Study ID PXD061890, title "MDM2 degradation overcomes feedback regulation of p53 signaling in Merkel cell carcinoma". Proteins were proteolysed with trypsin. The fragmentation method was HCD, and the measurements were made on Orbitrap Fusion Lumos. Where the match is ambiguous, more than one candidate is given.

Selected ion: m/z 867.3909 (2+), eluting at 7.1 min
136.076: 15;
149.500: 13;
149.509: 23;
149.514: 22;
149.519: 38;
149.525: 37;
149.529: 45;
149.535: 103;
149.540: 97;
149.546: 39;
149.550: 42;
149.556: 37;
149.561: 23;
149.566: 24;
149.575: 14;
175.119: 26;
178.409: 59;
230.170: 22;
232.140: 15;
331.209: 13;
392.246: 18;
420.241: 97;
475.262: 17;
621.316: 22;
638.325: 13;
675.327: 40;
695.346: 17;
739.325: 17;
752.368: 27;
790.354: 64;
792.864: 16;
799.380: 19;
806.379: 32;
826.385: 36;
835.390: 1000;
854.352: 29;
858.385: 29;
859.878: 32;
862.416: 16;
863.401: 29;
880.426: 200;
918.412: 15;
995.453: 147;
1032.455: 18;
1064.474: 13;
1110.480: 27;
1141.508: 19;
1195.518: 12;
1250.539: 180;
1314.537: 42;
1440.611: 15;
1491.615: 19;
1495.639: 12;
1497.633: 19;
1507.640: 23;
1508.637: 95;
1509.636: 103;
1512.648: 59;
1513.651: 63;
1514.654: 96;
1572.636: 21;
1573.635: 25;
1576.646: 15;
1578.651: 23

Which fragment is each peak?
835.39  p-CH4SO^2
880.43  y9
1250.54  y13-CH4SO
995.45  y10
420.24  b1
790.35  b5-CH4SO
1314.54  y13
675.33  b4-CH4SO
863.40  y9-NH3
854.35  b5
858.39  p-H2O^2
1110.48  y11
752.37  y8
175.12  y1
392.25  a1
1032.46  b8-CH4SO
695.35  y7
739.33  b4
475.26  y5
862.42  y9-H2O
232.14  y2
136.08  imm. Y
918.41  b6-CH4SO
331.21  y3
638.33  y6
1195.52  b9-CH4SO

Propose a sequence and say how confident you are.
- (tmtpro)-DGM(ox)DN(deam)QGGYGSVGR [very strong]

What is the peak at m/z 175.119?
m/z 175.119: y1, the last residue (R), charge 1+.

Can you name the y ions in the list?
y1, y2, y3, y5, y6, y7, y8, y9, y10, y11 and y13.